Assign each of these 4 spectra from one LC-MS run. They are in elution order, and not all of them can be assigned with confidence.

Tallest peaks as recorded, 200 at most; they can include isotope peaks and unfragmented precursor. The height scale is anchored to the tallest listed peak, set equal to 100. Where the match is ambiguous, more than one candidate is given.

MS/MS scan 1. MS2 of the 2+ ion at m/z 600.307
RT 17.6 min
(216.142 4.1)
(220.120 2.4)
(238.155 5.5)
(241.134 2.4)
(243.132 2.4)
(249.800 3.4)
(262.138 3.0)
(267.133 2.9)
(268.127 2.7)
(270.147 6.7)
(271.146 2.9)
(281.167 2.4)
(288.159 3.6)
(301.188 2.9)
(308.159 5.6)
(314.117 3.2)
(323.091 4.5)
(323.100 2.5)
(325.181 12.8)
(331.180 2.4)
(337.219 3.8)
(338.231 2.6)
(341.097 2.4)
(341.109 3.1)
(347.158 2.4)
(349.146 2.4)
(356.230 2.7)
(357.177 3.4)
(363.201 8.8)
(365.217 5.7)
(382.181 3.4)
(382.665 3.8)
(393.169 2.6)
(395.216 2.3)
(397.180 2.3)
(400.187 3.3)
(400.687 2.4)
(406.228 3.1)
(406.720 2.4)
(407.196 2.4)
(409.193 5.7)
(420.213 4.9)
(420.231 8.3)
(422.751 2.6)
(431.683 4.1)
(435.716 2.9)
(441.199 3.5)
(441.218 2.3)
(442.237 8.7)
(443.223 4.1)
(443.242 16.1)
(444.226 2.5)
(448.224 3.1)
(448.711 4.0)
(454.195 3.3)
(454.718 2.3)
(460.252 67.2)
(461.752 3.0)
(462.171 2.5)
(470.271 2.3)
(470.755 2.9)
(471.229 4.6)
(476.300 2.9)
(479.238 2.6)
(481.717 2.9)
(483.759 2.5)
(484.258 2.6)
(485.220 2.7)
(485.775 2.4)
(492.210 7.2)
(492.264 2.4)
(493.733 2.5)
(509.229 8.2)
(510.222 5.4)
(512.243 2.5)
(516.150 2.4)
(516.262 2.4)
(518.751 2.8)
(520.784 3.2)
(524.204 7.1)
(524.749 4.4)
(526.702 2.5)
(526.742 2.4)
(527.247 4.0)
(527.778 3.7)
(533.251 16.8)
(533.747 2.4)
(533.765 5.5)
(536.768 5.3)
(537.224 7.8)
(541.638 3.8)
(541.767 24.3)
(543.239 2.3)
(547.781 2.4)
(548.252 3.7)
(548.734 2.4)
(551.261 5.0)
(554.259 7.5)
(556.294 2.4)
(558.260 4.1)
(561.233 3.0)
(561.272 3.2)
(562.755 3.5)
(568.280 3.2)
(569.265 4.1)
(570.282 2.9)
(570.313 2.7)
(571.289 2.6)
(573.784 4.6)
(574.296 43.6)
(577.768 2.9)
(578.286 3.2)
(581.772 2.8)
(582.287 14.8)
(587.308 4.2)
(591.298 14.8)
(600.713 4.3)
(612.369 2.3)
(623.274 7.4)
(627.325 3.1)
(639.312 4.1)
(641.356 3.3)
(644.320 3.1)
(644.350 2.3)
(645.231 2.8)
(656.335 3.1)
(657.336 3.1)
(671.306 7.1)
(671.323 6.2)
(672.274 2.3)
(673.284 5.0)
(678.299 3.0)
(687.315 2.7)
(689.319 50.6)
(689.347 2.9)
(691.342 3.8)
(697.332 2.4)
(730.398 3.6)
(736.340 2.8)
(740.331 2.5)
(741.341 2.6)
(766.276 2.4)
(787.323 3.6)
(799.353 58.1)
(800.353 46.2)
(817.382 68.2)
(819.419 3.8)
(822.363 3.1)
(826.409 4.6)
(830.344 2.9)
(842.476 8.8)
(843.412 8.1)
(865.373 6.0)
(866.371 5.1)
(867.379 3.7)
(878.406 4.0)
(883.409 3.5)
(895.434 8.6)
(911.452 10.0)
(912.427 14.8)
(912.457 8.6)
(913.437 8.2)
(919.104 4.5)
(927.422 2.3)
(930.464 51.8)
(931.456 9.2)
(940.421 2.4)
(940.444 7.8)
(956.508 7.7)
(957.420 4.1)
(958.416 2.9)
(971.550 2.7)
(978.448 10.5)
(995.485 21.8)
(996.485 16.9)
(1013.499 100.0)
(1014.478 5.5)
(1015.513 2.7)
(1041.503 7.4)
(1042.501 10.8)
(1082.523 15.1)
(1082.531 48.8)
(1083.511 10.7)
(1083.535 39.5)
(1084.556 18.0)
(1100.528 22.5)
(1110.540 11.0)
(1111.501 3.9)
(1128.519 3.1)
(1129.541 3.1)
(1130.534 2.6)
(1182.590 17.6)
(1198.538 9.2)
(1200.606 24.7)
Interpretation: VST(-h2o)LQDNPSTR
Confidence: fairly confident
Peak identities:
- 270.147: b3
- 357.177: int. LQD
- 363.201: y3
- 365.217: b4-H2O
- 400.187: y7-H2O^2+
- 400.687: y7-H2O^2+ 13C
- 409.193: y7^2+
- 442.237: y4-H2O
- 443.223: y4-NH3
- 444.226: y4-NH3 13C
- 460.252: y4
- 541.767: y10-H2O^2+
- 556.294: y5-H2O
- 574.296: y5
- 591.298: p-H2O^2+
- 671.306: y6-H2O
- 689.319: y6
- 817.382: y7
- 930.464: y8
- 995.485: y9-H2O
- 996.485: y9-H2O 13C
- 1013.499: y9
- 1082.523: y10-H2O
- 1083.511: y10-NH3
- 1100.528: y10

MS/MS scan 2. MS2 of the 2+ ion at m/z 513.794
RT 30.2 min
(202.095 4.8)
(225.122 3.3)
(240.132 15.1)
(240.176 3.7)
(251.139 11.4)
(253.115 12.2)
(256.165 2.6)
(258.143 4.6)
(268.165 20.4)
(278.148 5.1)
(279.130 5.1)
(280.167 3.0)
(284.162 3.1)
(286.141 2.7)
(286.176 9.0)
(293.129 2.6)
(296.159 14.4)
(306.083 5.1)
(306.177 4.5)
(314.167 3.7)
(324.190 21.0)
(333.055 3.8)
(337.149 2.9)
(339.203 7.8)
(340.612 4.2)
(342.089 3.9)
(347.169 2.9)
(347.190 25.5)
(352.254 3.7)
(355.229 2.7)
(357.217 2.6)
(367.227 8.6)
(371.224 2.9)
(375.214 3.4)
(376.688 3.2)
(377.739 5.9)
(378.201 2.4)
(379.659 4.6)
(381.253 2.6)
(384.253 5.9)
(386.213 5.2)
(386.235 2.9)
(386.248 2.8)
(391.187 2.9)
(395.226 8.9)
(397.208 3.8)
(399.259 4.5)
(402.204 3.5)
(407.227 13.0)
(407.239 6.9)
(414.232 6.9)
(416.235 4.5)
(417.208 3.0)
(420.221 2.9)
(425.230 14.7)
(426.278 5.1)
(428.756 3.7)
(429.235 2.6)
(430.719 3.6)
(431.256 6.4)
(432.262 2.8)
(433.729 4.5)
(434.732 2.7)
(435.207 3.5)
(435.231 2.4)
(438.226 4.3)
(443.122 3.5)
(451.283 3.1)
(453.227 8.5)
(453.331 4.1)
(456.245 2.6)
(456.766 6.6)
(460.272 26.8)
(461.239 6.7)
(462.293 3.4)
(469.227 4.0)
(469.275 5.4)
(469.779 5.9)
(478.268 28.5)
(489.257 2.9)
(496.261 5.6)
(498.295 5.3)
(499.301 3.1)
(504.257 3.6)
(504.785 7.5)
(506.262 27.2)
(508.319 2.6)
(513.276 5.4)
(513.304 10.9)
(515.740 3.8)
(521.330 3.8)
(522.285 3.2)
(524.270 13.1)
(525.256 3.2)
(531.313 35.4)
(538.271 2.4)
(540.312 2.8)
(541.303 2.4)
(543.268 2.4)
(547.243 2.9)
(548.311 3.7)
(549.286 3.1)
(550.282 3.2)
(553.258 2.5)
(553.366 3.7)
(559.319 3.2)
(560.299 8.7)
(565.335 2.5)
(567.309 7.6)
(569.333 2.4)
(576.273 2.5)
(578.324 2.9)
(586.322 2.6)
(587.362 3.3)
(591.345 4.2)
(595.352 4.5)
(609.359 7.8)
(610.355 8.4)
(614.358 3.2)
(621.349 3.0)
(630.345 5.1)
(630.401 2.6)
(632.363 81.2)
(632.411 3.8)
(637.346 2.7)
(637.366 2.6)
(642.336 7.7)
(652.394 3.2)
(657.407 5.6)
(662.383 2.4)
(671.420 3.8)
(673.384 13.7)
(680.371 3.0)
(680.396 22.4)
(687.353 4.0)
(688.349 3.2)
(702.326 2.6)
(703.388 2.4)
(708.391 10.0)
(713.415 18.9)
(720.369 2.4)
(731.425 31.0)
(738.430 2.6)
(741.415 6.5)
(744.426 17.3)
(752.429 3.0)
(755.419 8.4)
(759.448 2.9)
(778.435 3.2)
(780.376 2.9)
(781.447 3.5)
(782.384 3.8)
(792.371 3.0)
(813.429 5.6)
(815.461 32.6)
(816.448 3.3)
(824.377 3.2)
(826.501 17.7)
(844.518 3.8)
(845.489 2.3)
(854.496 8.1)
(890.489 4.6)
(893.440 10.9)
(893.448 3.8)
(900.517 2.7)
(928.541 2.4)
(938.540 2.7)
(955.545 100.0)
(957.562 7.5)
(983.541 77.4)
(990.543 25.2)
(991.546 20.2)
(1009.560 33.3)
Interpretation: AE(-h2o)LVTAIAEK
Confidence: leaning
Peak identities:
- 225.122: int. E(-h2o)L
- 256.165: int. AIA
- 258.143: y2-H2O
- 268.165: a3
- 278.148: b3-H2O
- 286.176: int. TAI
- 296.159: b3
- 306.177: int. E(-h2o)LV-H2O
- 314.167: int. IAE
- 324.190: int. E(-h2o)LV
- 347.190: y3
- 357.217: y7-H2O^2+
- 395.226: b4
- 460.272: y4
- 469.275: y9-H2O^2+
- 469.779: y9-H2O^2+ 13C
- 478.268: y9^2+
- 504.785: p-H2O^2+
- 531.313: y5
- 567.309: b6
- 614.358: y6-H2O
- 632.363: y6
- 652.394: a7
- 662.383: b7-H2O
- 680.396: b7
- 713.415: y7-H2O
- 731.425: y7
- 826.501: y8-H2O
- 844.518: y8
- 955.545: y9

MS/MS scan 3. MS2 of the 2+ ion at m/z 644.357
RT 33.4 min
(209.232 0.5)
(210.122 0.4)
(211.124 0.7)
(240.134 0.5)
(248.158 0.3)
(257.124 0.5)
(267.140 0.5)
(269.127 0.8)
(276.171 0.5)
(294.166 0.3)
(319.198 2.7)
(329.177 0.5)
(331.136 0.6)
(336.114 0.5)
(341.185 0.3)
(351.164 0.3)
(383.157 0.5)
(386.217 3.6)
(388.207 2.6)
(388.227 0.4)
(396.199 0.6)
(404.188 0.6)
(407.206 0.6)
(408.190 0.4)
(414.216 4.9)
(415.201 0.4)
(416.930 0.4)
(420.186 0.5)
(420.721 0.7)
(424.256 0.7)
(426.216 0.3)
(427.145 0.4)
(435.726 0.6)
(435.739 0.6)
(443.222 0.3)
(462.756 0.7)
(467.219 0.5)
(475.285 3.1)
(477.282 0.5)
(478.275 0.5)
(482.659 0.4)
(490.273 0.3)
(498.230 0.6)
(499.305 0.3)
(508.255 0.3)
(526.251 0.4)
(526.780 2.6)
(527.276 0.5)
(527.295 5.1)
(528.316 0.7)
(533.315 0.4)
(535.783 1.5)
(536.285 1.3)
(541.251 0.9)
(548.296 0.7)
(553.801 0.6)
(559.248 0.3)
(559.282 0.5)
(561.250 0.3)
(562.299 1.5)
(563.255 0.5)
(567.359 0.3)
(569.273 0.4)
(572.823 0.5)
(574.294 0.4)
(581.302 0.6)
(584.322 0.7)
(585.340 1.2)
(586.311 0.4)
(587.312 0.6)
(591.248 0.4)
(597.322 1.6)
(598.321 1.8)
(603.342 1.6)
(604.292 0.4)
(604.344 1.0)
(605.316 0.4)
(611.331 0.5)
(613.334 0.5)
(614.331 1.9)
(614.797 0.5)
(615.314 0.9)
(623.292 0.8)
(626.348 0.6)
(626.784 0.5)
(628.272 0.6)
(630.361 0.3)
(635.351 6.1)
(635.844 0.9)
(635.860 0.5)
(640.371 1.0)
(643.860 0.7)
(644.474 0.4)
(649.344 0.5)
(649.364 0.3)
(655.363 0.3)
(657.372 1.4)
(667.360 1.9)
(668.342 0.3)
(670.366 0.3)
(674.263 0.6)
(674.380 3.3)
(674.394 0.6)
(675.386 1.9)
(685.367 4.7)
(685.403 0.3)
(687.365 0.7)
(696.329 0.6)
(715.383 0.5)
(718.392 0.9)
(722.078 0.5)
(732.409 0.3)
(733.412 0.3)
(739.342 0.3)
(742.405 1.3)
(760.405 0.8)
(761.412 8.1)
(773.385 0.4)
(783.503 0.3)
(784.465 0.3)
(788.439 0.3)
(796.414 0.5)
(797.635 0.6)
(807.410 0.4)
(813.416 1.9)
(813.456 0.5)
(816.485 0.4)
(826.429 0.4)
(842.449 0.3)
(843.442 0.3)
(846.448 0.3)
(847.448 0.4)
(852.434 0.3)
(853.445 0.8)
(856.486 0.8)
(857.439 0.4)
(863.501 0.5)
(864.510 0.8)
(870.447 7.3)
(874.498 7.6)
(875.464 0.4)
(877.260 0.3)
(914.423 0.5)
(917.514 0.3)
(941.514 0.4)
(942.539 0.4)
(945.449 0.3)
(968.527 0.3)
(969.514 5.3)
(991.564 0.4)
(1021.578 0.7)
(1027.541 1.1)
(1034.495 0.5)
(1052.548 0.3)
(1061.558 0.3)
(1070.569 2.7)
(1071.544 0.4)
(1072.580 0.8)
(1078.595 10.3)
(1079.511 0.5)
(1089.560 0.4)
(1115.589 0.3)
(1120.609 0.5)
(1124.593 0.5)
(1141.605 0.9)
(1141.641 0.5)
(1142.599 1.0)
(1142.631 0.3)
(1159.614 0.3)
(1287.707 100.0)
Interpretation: unknown

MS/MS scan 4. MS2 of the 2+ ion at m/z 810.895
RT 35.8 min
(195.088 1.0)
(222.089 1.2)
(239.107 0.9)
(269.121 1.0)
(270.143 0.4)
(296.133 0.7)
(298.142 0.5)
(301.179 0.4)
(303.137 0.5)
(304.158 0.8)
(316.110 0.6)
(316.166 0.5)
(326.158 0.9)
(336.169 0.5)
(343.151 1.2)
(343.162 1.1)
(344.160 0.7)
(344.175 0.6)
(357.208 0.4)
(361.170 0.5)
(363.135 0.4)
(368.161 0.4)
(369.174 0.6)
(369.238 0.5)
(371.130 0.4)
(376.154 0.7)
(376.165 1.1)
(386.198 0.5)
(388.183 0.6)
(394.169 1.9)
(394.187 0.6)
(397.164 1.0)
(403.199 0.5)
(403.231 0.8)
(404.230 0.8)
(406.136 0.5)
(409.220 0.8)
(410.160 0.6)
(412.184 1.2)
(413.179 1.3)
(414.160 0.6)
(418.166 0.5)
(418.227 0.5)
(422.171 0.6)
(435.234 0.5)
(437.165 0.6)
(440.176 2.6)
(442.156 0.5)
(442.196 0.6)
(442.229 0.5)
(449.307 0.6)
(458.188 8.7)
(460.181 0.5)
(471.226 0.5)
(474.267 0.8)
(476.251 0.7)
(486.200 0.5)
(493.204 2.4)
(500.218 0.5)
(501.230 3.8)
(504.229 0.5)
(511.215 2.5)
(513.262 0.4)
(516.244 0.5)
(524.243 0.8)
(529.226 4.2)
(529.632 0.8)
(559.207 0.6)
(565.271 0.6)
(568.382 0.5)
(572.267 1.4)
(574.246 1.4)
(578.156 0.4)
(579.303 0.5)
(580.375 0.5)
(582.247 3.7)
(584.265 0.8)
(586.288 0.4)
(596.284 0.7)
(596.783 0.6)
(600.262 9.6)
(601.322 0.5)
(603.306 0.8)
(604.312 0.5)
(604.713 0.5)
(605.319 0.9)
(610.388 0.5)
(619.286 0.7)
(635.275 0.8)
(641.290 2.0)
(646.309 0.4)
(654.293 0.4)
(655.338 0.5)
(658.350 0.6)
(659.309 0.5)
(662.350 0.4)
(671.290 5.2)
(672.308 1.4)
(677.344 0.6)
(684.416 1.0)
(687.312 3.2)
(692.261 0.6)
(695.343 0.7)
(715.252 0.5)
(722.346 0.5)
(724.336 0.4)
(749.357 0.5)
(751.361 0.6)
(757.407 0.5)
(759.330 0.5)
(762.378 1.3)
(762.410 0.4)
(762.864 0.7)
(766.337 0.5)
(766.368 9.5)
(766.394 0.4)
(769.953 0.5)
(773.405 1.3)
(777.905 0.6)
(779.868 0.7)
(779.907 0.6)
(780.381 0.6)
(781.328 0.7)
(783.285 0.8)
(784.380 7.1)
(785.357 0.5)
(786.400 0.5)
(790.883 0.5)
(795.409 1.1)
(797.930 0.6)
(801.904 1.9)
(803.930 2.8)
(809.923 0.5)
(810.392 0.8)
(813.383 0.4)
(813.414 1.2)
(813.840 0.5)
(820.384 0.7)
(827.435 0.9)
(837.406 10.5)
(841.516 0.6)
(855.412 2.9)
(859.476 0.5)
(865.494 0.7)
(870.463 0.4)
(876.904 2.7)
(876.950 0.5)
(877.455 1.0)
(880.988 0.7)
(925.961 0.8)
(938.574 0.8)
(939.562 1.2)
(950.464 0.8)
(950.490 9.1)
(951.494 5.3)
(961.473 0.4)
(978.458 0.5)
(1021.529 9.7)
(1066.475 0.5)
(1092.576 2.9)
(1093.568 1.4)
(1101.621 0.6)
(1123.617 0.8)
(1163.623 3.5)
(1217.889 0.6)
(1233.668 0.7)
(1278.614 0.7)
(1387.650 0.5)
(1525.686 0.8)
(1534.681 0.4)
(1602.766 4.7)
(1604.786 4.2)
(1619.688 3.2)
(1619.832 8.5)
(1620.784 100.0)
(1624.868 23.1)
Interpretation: PTGSDAAALAYEAVER
Confidence: confident
Peak identities:
- 304.158: y2
- 343.162: b4
- 386.198: y3-NH3
- 403.231: y3
- 440.176: b5-H2O
- 458.188: b5
- 474.267: y4
- 501.230: a6
- 511.215: b6-H2O
- 529.226: b6
- 572.267: a7
- 582.247: b7-H2O
- 586.288: y5-NH3
- 600.262: b7
- 603.306: y5
- 604.312: y5 13C
- 671.290: b8
- 749.357: y6-NH3
- 762.378: y15^2+
- 766.368: y6
- 784.380: b9
- 801.904: p-H2O^2+
- 820.384: y7-NH3
- 837.406: y7
- 855.412: b10
- 950.490: y8
- 951.494: y8 13C
- 1021.529: y9
- 1092.576: y10
- 1163.623: y11
- 1278.614: y12
- 1620.784: p

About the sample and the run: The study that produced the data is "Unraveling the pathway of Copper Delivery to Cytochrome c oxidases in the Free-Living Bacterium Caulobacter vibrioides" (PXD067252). The specimen is from Caulobacter vibrioides NA1000. Washed cell pellets lysed by pressure disruption with 0.01% SDS; FASP with DTT/iodoacetamide and overnight trypsin digestion; nanoElute C18 25 cm nano-LC coupled to timsTOF Pro, DDA-PASEF, Mascot search. Conditions of this sample: strain: NA1000; material: whole cells. The proteins underwent trypsin digestion. Acquisition was done on timsTOF Pro.